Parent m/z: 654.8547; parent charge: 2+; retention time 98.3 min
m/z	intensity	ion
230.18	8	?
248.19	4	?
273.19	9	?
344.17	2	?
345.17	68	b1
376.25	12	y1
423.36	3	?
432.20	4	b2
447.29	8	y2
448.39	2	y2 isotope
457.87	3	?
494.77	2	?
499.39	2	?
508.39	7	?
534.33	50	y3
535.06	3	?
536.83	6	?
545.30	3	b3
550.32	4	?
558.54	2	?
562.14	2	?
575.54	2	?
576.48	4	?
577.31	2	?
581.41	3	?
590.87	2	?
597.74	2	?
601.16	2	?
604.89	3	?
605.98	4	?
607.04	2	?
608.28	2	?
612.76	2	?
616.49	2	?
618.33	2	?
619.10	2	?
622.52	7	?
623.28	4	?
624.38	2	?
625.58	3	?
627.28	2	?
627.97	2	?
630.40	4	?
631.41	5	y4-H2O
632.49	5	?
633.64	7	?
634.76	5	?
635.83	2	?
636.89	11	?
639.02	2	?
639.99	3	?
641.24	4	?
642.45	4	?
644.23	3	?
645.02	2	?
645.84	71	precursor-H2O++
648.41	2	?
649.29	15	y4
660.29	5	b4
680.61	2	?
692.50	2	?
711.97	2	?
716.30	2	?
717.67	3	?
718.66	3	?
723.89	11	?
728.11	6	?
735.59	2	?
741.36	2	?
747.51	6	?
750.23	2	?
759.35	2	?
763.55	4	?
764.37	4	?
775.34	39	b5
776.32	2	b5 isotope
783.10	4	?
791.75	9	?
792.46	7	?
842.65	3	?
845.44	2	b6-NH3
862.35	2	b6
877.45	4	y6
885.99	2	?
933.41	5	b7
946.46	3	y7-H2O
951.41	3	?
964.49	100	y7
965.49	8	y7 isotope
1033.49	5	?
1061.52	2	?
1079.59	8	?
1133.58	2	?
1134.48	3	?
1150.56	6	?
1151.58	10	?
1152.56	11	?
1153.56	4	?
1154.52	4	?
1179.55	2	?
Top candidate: (+229.16)-N(+0.98)SLDDSAK(+229.16) - high
Molecular formula: C49[13C]8H95N11[15N]2O21 | Calculated mass: 1307.6975 Da | Explained intensity: 58% | Bond coverage: 7 of 7 | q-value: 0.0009 | Precursor neutral mass: 1307.695 Da | Order not shown by the fragments: none

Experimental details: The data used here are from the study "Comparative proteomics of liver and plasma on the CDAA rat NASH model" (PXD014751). Derived from Rattus norvegicus. Conditions of this sample: strain: Han Wistar (RjHan:WI); time: 12 weeks on diet; diet: CDAA and CSAA animals mixed in one TMT plex. The peptides come from proteins digested with trypsin. The instrument in this experiment was Orbitrap Fusion Lumos; ions were fragmented by CID. Low-resolution MS/MS; allow 0.5 m/z on fragment masses.